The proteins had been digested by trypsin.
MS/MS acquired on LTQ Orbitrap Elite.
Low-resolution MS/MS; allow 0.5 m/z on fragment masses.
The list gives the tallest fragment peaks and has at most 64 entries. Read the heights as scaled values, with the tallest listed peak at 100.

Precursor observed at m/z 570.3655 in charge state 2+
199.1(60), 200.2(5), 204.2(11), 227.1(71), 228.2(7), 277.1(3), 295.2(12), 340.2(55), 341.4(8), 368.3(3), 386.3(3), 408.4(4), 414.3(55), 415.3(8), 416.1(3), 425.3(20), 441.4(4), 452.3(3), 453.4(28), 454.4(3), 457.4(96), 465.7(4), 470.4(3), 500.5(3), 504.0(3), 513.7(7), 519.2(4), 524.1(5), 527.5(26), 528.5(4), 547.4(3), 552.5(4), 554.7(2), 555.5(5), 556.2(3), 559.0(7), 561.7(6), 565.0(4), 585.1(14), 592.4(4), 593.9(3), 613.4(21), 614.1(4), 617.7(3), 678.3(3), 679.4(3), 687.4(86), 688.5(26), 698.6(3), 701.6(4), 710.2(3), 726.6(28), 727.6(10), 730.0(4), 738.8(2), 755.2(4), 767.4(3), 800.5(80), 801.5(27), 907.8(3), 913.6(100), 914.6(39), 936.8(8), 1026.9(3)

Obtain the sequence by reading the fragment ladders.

Precursor m/z 570.3655 at 2+ works out to 1138.716 Da neutral mass.

From the C-terminus, the y series, with water plus one proton (19.018) as its origin:
y2 204.2: +185.2 = a mass that would fit A + N, or G + K/Q
y4 414.3: +210.1 = a mass that would fit L/I + P
y5 527.5: +113.2 = L/I
y6 687.4: +159.9 = C(+57.02)
y7 800.5: +113.1 = L/I
y8 913.6: +113.1 = L/I
Remaining mass between the last y ion and MH+: 226.1 = a mass that would fit E + P, or L/I + L/I

The b series is read from the N-terminus and starts from a proton (1.007):
b2 227.1: +226.1 = a mass that would fit E + P, or L/I + L/I
b3 340.2: +113.1 = L/I
b4 453.4: +113.2 = L/I
b5 613.4: +160.0 = C(+57.02)
b6 726.6: +113.2 = L/I
b8 936.8: +210.2 = a mass that would fit L/I + P
From: last b ion; to: whole peptide (MH+ - H2O); difference: 184.9 = a mass that would fit A + N, or G + K/Q

Result: [gap 226.1]LLC[+57.0215]L[gap 210.2][gap 185.2], incomplete where a mass is shown. L is written for L/I.

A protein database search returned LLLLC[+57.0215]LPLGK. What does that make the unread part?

226.1: LL, 226.168 by calculation
210.2: PL, 210.137 by calculation
185.2: GK, 185.116 by calculation
Peptide mass: 1138.715 Da (calculated).

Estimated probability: 0.99
Fragment annotation: 199.1: a2 | 204.2: y2 | 227.1: b2 | 340.2: b3 | 414.3: y4 | 415.3: y4 M+1 | 425.3: a4 | 453.4: b4 | 454.4: b4 M+1 | 457.4: y8++ | 527.5: y5 | 528.5: y5 M+1 | 613.4: b5 | 687.4: y6 | 688.5: y6 M+1 | 698.6: a6 | 726.6: b6 | 727.6: b6 M+1 | 800.5: y7 | 801.5: y7 M+1 | 913.6: y8 | 914.6: y8 M+1 | 936.8: b8